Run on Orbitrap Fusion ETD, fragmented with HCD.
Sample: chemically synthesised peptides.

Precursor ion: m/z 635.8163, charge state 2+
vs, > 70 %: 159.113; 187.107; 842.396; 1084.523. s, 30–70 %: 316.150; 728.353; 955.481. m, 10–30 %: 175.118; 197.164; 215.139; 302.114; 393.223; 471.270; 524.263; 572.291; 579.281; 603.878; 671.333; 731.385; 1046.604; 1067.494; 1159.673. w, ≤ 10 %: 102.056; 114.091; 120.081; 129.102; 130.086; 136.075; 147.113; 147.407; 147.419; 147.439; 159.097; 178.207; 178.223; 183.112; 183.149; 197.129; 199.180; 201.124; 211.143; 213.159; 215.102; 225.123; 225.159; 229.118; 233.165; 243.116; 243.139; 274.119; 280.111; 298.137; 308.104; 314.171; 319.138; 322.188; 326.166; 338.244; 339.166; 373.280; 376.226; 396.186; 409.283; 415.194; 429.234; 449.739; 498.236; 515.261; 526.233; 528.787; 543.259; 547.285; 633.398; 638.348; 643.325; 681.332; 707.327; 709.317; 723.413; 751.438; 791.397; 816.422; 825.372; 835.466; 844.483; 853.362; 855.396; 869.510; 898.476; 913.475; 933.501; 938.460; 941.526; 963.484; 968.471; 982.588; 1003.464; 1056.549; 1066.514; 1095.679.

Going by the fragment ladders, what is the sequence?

Given a precursor m/z of 635.8163 and a charge of 2+, the neutral mass equals 1269.618 Da.

y series, reading in from the C-terminus, initial value water plus a proton (19.018):
y1 175.118: +156.100 = R
y2 322.188: +147.070 = F
y3 393.223: +71.035 = A
y4 524.263: +131.040 = M
y5 671.333: +147.070 = F
y6 728.353: +57.020 = G
y7 842.396: +114.043 = N
y8 955.481: +113.085 = L/I
y9 1084.523: +129.042 = E
From the last y ion to the intact peptide (MH+): 186.10 = a gap that may be S + V (this step gives no order)

The b series is read from the N-terminus and starts from a proton (1.007):
b2 187.107: +186.100 = a gap that may be S + V (this step gives no order)
b3 316.150: +129.043 = E
b4 429.234: +113.084 = L/I

These singly charged ions give only part of the sequence: [gap 186.100]ELNGFMAFR. L stands for leucine or isoleucine, which have the same mass.

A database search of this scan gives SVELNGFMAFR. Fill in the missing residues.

Gap 186.100 -> SV (186.100)
Calculated mass 1269.618 Da; observed 1269.618 Da.

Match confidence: 99%
Matched peaks:
y1	175.12
y2	322.19
y3	393.22
y4	524.26
y5	671.33
y6	728.35
y7	842.40
y8	955.48
y9	1084.52
b2	187.11
b3	316.15
b4	429.23
y7-17	825.37
y8-17	938.46
y9-18	1066.51
y9-17	1067.49
b3-18	298.14
a2	159.11
VE-28 internal	201.12
VE internal	229.12
NGF internal	319.14
E immonium	102.06
F immonium	120.08